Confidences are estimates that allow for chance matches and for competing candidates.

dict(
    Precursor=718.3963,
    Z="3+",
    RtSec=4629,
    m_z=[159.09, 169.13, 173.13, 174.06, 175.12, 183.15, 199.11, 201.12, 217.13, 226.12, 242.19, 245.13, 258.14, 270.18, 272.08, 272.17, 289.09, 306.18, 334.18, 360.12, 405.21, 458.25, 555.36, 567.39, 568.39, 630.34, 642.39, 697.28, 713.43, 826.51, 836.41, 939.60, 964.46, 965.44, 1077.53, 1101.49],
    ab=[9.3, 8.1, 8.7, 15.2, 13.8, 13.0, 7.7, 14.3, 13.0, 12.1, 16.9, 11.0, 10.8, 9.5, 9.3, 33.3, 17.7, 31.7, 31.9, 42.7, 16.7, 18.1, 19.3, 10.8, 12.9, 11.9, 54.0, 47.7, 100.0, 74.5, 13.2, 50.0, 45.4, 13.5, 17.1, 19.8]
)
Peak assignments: [(175.12, "y1"), (555.36, "y5"), (642.39, "y6"), (713.43, "y7"), (826.51, "y8"), (939.60, "y9"), (334.18, "b2"), (405.21, "b3"), (1101.49, "b9"), (306.18, "a2"), (217.13, "int PF-CO"), (245.13, "int PF"), (697.28, "int PFYSSD")]
Sequence: (cam)-LYAPFYSSDILIASPLGLR [likely, 65%]

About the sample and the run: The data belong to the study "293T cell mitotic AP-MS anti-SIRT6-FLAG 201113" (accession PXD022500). The sample is from Homo sapiens. The sample: strain: HEK293T; material: cells; treatment: paclitaxel (mitotic arrest); time: mitosis; medium: DMEM with 10% fetal bovine serum; extract: anti-FLAG immunoprecipitation, in-gel digest. Enzyme used for proteolysis: trypsin. Acquired on Q Exactive HF with HCD.